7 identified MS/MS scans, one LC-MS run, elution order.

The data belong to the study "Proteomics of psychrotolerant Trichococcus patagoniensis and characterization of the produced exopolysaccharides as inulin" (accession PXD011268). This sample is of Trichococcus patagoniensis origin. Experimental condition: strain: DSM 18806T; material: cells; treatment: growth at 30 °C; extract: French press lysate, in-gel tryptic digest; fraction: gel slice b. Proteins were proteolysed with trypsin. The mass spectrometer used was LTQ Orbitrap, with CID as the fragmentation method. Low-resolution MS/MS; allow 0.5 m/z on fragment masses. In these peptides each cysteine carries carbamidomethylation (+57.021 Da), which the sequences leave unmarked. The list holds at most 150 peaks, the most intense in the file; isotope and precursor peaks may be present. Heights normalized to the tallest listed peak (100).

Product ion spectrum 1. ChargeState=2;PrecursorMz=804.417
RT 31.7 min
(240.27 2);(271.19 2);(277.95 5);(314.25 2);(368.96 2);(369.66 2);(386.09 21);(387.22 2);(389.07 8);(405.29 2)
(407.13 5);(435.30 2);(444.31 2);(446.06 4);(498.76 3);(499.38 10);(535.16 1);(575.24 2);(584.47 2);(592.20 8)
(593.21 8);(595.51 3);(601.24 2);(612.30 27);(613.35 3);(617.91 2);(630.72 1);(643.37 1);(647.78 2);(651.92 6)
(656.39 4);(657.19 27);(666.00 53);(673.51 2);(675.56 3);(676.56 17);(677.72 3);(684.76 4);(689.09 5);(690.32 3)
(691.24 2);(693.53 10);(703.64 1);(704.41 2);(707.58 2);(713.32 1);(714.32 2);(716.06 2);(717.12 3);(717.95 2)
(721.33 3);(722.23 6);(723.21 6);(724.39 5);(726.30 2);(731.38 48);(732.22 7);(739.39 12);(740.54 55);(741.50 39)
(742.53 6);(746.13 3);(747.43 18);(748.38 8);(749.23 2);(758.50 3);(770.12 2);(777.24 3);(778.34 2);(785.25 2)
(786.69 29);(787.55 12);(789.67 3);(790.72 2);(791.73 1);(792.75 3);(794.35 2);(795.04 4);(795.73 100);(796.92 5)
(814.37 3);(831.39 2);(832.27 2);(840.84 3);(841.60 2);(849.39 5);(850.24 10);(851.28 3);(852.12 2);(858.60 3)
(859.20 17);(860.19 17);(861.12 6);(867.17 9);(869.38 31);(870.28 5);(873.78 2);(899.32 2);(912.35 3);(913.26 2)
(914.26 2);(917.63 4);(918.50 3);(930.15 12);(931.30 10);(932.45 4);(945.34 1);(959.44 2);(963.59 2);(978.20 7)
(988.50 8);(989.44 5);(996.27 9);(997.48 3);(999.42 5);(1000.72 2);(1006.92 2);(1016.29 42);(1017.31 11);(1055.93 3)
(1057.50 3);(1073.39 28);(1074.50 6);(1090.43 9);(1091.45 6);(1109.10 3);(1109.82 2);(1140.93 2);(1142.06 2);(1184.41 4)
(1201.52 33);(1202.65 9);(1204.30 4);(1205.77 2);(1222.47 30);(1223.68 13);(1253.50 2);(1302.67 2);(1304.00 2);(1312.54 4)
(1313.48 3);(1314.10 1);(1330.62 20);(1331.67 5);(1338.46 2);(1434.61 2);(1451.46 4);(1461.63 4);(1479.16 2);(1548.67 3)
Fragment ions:
y2: 277.95
b3-NH3: 368.96
b3: 386.09
b3 isotope: 387.22
y3-H2O: 389.07
y3: 407.13
b4: 499.38
y5-NH3: 575.24
y5: 592.20
b5: 612.30
b5 isotope: 613.35
b11++: 666.00
y6-H2O: 721.33
b12++: 731.38
y6: 739.39
p-H2O++: 795.73
y7-H2O: 849.39
y7-NH3: 850.24
y7: 867.17
b7: 869.38
b7 isotope: 870.28
a8: 988.50
y8: 996.27
b8-NH3: 999.42
b8: 1016.29
b8 isotope: 1017.31
b9: 1073.39
b9 isotope: 1074.50
b10: 1201.52
b10 isotope: 1202.65
y10: 1222.47
b11-H2O: 1312.54
b11: 1330.62
b11 isotope: 1331.67
y12-NH3: 1434.61
b12: 1461.63
Possible identities:
* RNDLIEQFGKEMK | 0.99
PTMs: none

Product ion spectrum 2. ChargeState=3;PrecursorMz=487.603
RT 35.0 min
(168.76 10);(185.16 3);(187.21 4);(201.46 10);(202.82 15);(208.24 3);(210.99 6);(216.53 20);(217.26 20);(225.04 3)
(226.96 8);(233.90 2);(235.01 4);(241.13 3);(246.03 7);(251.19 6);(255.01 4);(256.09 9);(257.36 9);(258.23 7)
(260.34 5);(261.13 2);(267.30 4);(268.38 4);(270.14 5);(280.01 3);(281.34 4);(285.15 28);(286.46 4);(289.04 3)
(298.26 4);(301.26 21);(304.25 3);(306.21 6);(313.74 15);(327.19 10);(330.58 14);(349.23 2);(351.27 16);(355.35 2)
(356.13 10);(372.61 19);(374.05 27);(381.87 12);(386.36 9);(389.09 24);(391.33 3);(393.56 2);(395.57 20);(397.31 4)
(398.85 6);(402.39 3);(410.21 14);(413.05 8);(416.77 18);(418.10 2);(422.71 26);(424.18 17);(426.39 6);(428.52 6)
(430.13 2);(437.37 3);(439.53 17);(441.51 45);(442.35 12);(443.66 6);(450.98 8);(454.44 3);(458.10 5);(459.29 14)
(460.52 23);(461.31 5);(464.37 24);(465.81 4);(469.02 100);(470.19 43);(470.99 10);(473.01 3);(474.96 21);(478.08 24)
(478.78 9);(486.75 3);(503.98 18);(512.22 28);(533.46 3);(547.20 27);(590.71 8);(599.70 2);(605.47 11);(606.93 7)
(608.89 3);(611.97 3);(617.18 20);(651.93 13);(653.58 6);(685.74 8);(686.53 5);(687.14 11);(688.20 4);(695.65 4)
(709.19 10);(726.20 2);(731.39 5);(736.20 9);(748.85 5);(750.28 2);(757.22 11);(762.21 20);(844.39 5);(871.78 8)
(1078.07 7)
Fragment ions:
b2-H2O: 226.96
y3: 389.09
y7++ or b7++: 422.71
y4: 503.98
y10++: 608.89
y5 or b5: 617.18
Possible identities:
* MLRTDNILDTIR | 0.90
PTMs: none

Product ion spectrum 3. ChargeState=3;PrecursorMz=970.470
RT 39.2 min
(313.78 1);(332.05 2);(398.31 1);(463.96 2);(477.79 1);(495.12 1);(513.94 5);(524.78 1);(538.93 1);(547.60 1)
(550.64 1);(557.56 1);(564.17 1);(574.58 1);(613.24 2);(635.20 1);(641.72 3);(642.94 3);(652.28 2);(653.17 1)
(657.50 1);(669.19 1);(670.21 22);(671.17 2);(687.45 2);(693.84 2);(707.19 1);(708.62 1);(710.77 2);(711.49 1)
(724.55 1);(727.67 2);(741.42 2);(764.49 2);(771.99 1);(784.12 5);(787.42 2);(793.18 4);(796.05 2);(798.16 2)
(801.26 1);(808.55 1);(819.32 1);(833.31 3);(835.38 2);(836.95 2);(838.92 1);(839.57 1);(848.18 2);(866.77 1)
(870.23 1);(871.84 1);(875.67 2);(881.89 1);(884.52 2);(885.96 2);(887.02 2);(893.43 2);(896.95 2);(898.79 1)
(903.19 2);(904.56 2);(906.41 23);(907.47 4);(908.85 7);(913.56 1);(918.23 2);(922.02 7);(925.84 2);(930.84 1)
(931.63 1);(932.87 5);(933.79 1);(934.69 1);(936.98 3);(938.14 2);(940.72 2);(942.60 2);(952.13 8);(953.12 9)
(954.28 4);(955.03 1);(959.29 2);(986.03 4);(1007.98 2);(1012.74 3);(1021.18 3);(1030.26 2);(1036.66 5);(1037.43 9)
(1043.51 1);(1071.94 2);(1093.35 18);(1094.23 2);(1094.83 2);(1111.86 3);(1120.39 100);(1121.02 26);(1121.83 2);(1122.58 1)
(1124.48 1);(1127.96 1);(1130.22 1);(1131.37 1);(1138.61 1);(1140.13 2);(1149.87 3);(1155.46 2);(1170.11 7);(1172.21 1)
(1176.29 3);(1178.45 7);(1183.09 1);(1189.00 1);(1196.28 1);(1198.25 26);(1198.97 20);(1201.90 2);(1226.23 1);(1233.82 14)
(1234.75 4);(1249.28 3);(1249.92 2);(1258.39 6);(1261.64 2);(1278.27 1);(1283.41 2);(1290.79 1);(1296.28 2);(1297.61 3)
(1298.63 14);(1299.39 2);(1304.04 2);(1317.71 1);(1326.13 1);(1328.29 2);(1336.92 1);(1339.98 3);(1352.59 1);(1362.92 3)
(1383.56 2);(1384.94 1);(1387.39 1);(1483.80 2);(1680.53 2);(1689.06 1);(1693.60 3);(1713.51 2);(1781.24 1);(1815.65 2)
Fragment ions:
b7: 670.21
b7 isotope: 671.17
y19++: 1071.94
b21++: 1094.83
y20++: 1120.39
y21++: 1170.11
y22++: 1198.25
y23++: 1233.82
y11 or y24++: 1298.63
b18: 1815.65
Possible identities:
* ALEEAGVPTISVEDVTGFPEM(ox)M(ox)DGRVK | 0.90
PTMs: oxidation on M21 and oxidation on M22

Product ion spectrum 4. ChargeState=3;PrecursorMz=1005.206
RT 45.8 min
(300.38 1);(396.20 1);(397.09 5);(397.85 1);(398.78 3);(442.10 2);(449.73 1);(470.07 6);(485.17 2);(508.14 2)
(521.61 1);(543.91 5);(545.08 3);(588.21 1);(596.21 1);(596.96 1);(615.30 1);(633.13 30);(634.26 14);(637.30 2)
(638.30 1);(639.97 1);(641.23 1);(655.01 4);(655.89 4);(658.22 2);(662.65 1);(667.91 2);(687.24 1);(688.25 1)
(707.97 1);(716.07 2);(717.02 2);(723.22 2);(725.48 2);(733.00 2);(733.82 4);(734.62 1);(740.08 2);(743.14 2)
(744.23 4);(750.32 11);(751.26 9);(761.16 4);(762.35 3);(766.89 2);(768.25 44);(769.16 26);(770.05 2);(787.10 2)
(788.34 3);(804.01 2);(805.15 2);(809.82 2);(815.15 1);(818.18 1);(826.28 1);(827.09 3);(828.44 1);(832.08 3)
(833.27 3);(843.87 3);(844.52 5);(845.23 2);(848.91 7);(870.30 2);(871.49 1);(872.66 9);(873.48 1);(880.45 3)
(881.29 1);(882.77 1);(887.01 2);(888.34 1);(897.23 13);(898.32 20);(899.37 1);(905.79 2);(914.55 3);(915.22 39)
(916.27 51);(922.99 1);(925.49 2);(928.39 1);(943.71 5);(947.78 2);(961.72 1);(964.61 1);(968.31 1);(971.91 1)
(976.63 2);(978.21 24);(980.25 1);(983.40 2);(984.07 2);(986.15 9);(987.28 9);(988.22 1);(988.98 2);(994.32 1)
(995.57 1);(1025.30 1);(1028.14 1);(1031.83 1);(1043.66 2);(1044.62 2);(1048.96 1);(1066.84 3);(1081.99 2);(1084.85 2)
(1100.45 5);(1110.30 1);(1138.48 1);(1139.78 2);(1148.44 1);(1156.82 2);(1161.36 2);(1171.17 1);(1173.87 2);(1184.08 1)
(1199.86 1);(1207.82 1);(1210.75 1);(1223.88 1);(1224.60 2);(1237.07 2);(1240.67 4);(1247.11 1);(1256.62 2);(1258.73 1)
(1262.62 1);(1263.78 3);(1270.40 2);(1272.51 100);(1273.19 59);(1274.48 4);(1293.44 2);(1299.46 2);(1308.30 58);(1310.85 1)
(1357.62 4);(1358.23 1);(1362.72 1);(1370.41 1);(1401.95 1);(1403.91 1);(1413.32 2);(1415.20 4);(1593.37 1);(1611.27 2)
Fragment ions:
b5: 470.07
b14-H2O++: 733.00
y24+++: 872.66
y18++: 986.15
y20++: 1100.45
y23++: 1272.51
y12: 1274.48
y24++: 1308.30
y26++: 1415.20
Possible identities:
* LADVAPTM(ox)LDLLNVEKPAEMTGESLIVK | 0.90
PTMs: oxidation on M8

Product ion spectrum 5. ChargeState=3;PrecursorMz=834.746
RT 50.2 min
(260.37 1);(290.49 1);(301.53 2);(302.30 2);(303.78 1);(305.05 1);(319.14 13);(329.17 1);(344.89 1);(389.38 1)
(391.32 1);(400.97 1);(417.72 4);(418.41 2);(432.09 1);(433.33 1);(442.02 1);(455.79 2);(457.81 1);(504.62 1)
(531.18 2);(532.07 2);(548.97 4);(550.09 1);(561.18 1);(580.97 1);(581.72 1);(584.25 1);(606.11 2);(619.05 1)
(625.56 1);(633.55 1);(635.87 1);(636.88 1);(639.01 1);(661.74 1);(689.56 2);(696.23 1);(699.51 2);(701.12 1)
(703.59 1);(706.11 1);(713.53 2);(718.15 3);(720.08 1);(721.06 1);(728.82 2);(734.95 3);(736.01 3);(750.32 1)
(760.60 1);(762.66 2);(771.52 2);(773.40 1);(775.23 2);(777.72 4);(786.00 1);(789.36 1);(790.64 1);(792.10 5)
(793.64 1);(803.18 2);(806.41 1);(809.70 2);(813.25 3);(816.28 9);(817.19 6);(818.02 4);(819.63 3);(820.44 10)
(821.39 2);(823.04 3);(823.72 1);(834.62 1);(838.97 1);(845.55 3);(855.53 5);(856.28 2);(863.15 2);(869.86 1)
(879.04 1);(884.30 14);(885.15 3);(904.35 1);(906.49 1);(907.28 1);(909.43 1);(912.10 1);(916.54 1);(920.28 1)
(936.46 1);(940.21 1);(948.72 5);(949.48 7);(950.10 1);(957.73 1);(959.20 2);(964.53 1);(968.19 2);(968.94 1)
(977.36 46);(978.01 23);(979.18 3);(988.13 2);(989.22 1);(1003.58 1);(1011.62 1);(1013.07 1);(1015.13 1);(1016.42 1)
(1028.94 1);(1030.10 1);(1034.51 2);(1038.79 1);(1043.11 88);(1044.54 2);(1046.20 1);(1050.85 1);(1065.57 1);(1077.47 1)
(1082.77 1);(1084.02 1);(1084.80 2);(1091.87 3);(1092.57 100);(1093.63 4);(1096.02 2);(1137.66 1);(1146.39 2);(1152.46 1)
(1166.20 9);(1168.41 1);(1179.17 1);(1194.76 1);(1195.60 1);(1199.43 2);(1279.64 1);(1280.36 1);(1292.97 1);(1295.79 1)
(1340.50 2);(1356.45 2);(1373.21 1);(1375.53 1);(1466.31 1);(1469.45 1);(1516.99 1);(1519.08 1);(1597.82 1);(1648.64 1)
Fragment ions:
b3: 319.14
b5-NH3: 532.07
b5: 548.97
b5 isotope: 550.09
b7-NH3: 718.15
b7: 734.95
y21+++: 777.72
b8: 792.10
b16-H2O++: 816.28
y14++: 820.44
b9: 863.15
y16++: 884.30
y17++: 948.72
y18++: 977.36
y19++ or b20++: 1043.11
y20++: 1092.57
b12: 1146.39
y21++: 1166.20
Possible identities:
* NGFVMGEGAGILM(ox)LENLDHALER | 0.99
PTMs: oxidation on M13

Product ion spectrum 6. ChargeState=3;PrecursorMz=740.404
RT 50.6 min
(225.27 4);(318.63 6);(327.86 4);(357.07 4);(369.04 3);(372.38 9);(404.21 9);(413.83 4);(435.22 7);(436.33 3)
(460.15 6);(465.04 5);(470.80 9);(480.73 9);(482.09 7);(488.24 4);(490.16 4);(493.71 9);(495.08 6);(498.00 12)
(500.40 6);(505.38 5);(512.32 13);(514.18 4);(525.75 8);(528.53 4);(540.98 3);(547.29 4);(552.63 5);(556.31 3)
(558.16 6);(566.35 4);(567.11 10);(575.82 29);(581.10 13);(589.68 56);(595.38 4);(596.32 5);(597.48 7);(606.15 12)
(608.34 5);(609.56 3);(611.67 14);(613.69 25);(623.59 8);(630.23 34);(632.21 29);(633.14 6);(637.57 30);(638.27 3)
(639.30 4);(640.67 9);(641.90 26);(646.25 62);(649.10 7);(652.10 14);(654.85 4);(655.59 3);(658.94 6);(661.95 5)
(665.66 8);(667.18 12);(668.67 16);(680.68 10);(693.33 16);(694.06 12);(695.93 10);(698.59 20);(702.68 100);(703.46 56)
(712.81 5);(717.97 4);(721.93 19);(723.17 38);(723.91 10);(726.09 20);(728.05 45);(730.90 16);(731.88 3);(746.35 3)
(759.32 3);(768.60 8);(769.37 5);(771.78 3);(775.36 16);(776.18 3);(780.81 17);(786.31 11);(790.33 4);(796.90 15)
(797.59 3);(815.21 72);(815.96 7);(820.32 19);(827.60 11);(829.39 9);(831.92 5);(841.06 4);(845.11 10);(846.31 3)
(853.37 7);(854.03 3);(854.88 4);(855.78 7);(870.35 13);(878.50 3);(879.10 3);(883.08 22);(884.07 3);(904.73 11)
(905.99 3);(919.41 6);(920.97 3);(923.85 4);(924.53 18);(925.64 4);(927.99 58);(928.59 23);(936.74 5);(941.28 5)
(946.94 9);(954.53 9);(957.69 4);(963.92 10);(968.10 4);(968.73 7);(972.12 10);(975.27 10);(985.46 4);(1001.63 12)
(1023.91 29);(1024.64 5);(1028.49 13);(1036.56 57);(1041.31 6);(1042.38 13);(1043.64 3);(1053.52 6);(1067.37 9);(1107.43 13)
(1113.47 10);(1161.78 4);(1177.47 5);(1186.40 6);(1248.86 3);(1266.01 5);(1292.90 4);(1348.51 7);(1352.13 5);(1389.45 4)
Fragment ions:
b4: 460.15
y4: 512.32
b11++: 589.68
b6: 630.23
b12++: 646.25
b13++: 702.68
y6: 728.05
b15-H2O++: 780.81
y7: 815.21
b17++: 927.99
b18++ or y18-H2O++: 1001.63
b19++: 1036.56
y9: 1041.31
Possible identities:
* AQFLVASHNPLLLSSEFFAK | 0.99
PTMs: none

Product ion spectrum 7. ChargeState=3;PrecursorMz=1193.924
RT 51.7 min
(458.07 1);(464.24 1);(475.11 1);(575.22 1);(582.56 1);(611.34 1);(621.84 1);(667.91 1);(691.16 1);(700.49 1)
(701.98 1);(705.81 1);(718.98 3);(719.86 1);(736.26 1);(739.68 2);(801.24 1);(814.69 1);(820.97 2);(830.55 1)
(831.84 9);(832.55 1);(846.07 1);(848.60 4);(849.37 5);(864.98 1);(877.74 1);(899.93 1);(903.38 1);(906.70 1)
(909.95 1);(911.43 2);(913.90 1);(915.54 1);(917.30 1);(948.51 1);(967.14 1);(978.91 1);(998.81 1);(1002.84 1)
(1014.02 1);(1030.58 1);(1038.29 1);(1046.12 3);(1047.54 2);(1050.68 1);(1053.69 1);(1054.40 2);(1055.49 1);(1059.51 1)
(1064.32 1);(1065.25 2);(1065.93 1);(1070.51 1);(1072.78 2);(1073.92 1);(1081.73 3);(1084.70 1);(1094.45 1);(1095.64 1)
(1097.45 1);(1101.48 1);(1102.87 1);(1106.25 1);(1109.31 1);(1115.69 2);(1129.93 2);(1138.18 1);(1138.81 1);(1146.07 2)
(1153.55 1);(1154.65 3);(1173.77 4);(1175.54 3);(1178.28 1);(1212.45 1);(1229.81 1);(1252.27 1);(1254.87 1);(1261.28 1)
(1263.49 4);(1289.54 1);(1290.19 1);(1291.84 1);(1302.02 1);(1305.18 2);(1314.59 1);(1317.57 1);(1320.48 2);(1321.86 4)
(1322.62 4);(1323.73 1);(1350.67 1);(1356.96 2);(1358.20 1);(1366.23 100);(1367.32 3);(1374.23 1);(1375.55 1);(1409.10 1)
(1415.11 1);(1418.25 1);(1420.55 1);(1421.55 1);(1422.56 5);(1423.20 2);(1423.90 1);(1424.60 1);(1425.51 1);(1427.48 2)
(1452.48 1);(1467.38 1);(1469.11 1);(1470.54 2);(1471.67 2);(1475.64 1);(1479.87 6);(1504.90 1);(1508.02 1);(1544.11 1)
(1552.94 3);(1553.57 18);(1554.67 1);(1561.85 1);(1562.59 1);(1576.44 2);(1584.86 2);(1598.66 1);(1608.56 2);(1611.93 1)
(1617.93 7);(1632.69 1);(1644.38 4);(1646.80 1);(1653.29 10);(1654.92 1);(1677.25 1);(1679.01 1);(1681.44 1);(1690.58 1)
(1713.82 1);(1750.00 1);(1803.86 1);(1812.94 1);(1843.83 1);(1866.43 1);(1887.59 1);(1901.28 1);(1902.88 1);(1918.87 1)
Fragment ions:
b7: 849.37
y22++: 1081.73
b23++: 1263.49
y27++: 1366.23
y28++: 1422.56
y29++: 1479.87
y30++: 1553.57
y31++: 1617.93
y32-H2O++: 1644.38
y32++: 1653.29
Possible identities:
* NCAEFNIPLMDIGTANQGIVHMVGPELGATQPGK | 0.90
PTMs: only the fixed ones